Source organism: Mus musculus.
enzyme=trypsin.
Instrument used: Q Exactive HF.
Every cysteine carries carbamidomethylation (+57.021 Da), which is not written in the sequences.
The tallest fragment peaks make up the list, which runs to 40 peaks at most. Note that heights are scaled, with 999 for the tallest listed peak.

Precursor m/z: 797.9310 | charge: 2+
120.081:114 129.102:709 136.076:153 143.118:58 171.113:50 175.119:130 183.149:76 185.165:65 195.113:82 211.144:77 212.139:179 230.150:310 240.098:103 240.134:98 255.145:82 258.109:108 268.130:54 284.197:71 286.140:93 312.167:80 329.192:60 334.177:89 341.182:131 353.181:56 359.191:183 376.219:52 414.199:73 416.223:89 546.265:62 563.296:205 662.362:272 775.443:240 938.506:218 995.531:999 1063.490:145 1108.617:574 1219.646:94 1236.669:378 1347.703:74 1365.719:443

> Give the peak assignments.
995.531 [y9], 1108.617 [y10], 1365.719 [y12], 1236.669 [y11], 230.150 [b2], 662.362 [y6], 775.443 [y7], 938.506 [y8], 563.296 [y5], 359.191 [b3], 212.139 [b2-H2O], 136.076 [immonium Y], 341.182 [b3-H2O], 175.119 [y1], 120.081 [immonium F], 258.109 [int. EQ], 240.098 [int. EQ-H2O], 1219.646 [y11-NH3], 334.177 [int. LGY], 416.223 [y4], 255.145 [y2-NH3], 312.167 [y3-NH3], 1347.703 [y12-H2O], 546.265 [y5-NH3], 329.192 [y3], 143.118 [int. LG-CO], 171.113 [int. LG]

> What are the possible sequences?
TKEQLGYIVFSGPR
Estimated confidence: confident